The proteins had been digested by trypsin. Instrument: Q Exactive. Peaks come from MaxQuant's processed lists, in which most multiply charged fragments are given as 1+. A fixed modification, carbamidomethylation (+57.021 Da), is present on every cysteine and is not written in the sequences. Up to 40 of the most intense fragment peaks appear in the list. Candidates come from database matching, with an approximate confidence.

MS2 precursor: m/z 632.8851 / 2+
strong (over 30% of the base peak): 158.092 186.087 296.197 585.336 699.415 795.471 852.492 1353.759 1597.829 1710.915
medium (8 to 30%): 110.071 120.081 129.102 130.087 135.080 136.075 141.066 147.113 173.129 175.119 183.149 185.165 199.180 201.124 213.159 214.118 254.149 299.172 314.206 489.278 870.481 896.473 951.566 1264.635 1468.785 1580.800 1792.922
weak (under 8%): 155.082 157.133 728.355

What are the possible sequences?
LSLVGPLPGANVK
Assignment confidence: confident, 99%
Next best: none found

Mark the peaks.
585.336 y6; 852.492 y9; 296.197 b3-H2O; 795.471 y8; 201.124 b2; 147.113 y1; 173.129 a2; 129.102 y1-H2O; 314.206 b3; 951.566 y10; 130.087 y1-NH3; 254.149 int. VGP

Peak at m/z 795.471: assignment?
m/z 795.471: y8, the last 8 residues (PLPGANVK), charge 1+.

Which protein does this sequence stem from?
Probable serine carboxypeptidase CPVL (cpvl, Q7ZU43), residues 64 to 76.

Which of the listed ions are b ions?
b2 and b3.

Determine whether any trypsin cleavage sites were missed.
None present.